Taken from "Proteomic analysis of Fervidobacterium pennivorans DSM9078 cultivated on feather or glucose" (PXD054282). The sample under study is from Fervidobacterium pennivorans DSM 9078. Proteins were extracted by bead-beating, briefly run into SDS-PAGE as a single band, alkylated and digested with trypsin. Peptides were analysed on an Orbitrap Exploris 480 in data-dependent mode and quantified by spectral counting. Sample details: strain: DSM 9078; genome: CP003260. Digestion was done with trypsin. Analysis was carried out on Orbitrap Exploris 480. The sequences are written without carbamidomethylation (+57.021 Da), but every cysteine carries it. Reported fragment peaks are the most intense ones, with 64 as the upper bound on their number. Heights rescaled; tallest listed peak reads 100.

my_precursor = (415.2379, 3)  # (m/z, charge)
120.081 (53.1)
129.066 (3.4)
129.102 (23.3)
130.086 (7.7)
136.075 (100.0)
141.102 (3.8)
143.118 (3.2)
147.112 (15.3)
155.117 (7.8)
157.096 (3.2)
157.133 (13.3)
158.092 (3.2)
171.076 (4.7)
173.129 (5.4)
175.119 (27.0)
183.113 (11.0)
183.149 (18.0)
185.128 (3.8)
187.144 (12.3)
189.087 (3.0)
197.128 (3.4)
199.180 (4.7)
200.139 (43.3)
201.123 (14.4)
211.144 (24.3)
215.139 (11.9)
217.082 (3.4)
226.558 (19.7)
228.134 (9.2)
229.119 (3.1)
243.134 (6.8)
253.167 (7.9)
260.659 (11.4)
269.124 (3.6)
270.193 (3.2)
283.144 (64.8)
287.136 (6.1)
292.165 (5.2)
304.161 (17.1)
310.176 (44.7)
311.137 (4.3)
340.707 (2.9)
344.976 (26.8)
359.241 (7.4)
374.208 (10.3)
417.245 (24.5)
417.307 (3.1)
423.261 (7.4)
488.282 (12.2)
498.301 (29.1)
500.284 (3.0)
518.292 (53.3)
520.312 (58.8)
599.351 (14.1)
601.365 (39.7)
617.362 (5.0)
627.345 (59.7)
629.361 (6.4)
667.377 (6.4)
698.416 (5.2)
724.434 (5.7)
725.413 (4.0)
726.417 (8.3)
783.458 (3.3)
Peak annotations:
175.12 → y1
304.16 → y2
417.25 → y3
518.29 → y4
617.36 → y5
270.19 → b2
498.30 → b4
627.35 → b5
726.42 → b6
158.09 → y1-NH3
287.14 → y2-NH3
500.28 → y4-H2O
599.35 → y5-H2O
253.17 → b2-NH3
698.42 → a6
Suggested sequence: LRIDEVTLER, confident, 99%
Modified residues: none | Calculated monoisotopic mass: 1242.6932 Da | Precursor mass error: -1.1 ppm | Matched intensity: 26% | Bonds covered: 7 of 9 | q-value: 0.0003 | Source protein: Rqc2 homolog RqcH (rqcH, H9UBP6) | Species: Fervidobacterium pennivorans | Residues the ladder does not order: L1-R2, I3-D4